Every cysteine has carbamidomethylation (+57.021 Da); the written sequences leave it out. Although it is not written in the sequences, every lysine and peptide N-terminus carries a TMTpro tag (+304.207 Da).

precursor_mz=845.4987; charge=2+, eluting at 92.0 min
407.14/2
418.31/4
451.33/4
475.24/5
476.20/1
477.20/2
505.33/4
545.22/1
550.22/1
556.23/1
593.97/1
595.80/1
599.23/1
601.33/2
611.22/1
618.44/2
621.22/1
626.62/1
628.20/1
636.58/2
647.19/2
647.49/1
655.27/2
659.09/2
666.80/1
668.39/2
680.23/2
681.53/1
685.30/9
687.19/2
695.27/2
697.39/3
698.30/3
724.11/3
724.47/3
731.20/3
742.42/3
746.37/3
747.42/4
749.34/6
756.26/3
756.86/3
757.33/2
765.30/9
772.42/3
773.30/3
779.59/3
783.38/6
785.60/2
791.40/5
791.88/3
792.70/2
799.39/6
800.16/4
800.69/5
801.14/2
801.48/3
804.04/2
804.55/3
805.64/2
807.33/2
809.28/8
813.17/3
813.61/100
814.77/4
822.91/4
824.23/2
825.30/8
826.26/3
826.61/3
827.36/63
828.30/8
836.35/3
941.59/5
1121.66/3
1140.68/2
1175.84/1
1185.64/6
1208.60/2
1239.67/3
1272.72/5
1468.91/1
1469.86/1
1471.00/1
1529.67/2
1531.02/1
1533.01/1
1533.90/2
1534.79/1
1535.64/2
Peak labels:
749.34	b(4)
1185.64	y(7)
941.59	y(5)
1272.72	y(8)
418.31	b(1)
451.33	y(1)
505.33	b(2)
1239.67	b(8)
697.39	y(3)
1140.68	b(7)
Suggested sequence: LSPM[Oxidation]PFFVK
Posterior probability: 0.99
Modified residues: oxidation on M4
Formula: C69[13C]14H130N12[15N]4O18S
Calculated mass: 1688.9821 Da
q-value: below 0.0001
Neutral mass: 1688.983 Da
Stretches of unproven order: P3-M4, P5-F6

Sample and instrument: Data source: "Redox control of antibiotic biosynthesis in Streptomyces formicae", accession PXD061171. The origin of the sample is Streptomyces formicae. Sample details: material: whole-cell biomass; medium: SFM agar; time: 5 days growth. The protease here was trypsin. Fragment spectra were generated by CID and measured on Orbitrap Eclipse. MS2 resolution: low (0.5 m/z tolerance).